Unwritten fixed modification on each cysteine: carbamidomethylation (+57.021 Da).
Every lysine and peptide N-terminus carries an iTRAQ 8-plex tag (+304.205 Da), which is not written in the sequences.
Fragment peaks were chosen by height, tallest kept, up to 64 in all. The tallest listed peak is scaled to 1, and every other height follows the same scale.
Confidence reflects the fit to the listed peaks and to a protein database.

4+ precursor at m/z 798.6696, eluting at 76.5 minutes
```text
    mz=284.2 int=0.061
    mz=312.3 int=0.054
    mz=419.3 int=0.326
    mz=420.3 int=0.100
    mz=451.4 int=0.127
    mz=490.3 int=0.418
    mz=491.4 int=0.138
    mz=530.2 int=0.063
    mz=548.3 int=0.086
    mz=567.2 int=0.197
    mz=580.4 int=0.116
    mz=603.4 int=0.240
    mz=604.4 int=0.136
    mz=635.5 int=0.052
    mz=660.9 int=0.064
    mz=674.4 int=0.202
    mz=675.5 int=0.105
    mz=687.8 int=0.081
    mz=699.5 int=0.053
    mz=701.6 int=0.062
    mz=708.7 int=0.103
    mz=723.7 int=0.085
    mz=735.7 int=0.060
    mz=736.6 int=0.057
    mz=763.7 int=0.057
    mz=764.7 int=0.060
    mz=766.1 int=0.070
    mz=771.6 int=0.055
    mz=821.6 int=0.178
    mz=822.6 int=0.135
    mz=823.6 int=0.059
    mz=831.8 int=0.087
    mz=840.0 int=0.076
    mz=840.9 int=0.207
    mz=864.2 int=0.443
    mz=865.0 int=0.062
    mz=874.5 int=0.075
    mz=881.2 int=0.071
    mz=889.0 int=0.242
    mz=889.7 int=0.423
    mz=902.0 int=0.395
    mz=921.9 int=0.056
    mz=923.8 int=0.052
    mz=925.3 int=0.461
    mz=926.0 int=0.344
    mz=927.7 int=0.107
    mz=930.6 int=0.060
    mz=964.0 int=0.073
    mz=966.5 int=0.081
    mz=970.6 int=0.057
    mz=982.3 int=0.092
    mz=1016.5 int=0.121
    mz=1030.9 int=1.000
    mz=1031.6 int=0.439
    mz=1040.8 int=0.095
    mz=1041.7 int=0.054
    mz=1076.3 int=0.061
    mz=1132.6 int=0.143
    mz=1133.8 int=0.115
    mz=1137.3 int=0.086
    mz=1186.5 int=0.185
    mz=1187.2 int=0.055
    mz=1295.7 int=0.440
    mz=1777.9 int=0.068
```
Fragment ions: 419.3 y3 +PFR | 490.3 y4 +A | 603.4 y5 +I | 674.4 y6 +A | 821.6 y7 +F | 1132.6 y10 +PDV | 567.2 y10++ | 708.7 y13++ +PGE | 766.1 y14++ +D | 548.3 b2 +SR | 723.7 b10++ | 831.8 b12++ +SE | 889.0 b13++ +D | 966.5 b15++ +PG | 1030.9 b16++ +E | 1186.5 b19++ +PDV | 699.5 y13-H2O++ | 420.3 y3 isotope | 491.4 y4 isotope | 675.5 y6 isotope | 1133.8 y10 isotope
Peptide matches:
  SRFLPVNQQASEDPGEPDVFAIAPFR | 0.90
Calculated monoisotopic mass: 3190.6354 Da

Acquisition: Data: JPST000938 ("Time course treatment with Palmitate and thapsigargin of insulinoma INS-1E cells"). Species sampled: Rattus rattus. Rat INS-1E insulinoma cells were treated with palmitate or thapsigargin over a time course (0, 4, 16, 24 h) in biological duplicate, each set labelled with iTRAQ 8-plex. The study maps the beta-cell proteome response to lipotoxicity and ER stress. Conditions of this sample: material: INS-1E insulinoma cells; strain: INS-1E. The proteins had been digested by trypsin. The mass spectrometer used was LTQ Orbitrap Velos, with CID as the fragmentation method. Fragment tolerance: 0.5 m/z.